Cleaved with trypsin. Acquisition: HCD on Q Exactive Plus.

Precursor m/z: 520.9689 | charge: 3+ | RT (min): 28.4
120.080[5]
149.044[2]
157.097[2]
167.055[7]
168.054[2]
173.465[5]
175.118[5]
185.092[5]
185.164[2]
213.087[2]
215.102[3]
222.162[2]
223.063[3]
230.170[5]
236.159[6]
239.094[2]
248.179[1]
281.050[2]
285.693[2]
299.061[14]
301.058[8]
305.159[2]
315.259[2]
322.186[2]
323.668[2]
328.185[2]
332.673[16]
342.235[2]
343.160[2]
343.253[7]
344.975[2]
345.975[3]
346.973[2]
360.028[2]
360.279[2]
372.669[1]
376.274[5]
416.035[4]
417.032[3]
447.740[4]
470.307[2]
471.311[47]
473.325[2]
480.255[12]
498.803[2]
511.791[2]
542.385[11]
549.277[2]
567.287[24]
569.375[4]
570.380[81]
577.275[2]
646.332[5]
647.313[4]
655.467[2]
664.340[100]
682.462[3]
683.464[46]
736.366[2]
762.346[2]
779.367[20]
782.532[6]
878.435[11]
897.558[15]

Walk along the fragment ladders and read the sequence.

Precursor record: m/z 520.9689 | charge 3+ | neutral mass 1559.885 Da.

Start at 19.018 (water plus a proton) and follow the y series from the C-terminus:
y1 175.118: +156.100 = R
y2 322.186: +147.068 = F
y4 480.255: +158.069 = possibly A + S, or G + T (order not shown)
y5 567.287: +87.032 = S
y6 664.340: +97.053 = P
y7 779.367: +115.027 = D
y8 878.435: +99.068 = V
Remainder from the last y ion to MH+: 682.46 = an unresolved gap

From the N-terminus, the b series, with one proton (1.007) as its origin:
b1 343.253: +342.246 = L/I with the terminal +229.16
b2 471.311: +128.058 = Q
b3 570.380: +99.069 = V
b4 683.464: +113.084 = L/I
b5 782.532: +99.068 = V
b6 897.558: +115.026 = D

Reading, N- to C-terminus: (+229.16)-LQVLVDPS[158.069]FR (unresolved stretches are given as masses). Leu and Ile weigh the same, so both are written L.

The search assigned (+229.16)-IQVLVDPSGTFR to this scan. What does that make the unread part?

158.069: GT, 158.069 by calculation
Calculated mass 1559.887 Da; observed 1559.885 Da.

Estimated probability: 99%
Interpreted peaks: [(120.080, "Imm-F"), (157.097, "int PS-CO"), (175.118, "y1"), (185.092, "int PS"), (213.087, "int DP"), (215.102, "int VD"), (230.170, "tag ion"), (305.159, "y2-NH3"), (315.259, "a1"), (322.186, "y2"), (323.668, "y6-H2O++"), (328.185, "int LVD"), (332.673, "y6++"), (343.160, "int PSGT"), (343.253, "b1"), (471.311, "b2"), (480.255, "y4"), (542.385, "a3"), (549.277, "y5-H2O"), (567.287, "y5"), (570.380, "b3"), (646.332, "y6-H2O"), (647.313, "y6-NH3"), (655.467, "a4"), (664.340, "y6"), (683.464, "b4"), (762.346, "y7-NH3"), (779.367, "y7"), (782.532, "b5"), (878.435, "y8"), (897.558, "b6")]